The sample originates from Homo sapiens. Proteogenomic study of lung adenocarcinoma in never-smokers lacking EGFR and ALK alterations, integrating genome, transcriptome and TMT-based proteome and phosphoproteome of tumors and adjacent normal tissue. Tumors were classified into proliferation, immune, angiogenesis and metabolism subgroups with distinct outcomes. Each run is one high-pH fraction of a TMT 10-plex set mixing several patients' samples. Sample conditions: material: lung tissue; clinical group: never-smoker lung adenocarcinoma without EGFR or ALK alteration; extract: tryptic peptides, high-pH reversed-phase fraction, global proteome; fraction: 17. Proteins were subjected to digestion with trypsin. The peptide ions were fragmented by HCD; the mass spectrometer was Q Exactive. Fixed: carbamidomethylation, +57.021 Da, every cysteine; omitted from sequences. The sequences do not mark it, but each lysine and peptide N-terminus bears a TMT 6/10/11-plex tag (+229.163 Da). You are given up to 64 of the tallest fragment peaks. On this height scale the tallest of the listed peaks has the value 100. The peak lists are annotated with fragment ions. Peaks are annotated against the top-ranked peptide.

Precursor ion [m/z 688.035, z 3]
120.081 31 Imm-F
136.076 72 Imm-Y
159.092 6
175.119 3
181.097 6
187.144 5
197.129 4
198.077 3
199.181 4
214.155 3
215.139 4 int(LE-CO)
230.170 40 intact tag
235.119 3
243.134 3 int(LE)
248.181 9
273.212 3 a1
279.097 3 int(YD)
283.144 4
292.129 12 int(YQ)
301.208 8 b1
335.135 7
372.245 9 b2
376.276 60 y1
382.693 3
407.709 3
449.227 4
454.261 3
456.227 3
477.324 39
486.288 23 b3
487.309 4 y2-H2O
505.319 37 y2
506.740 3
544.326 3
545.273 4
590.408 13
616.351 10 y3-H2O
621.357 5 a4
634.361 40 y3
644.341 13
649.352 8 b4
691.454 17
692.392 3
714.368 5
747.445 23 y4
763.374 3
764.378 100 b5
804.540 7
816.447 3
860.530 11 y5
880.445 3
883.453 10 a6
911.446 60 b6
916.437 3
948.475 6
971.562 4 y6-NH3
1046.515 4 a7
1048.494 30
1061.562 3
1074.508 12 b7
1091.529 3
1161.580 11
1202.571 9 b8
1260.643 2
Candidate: AANYDFYQLLEEK
Assignment confidence: 0.99
Modified residues: only the fixed ones
Molecular formula: C90[13C]8H146N18[15N]2O28
Monoisotopic mass: 2061.0825 Da
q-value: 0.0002
Protein match: Nonsense-mediated mRNA decay factor SMG8 (SMG8, Q8ND04)
Protein positions: 628-640
Organism: Homo sapiens
Neutral mass: 2061.083 Da
Order not fixed by the main ion series: none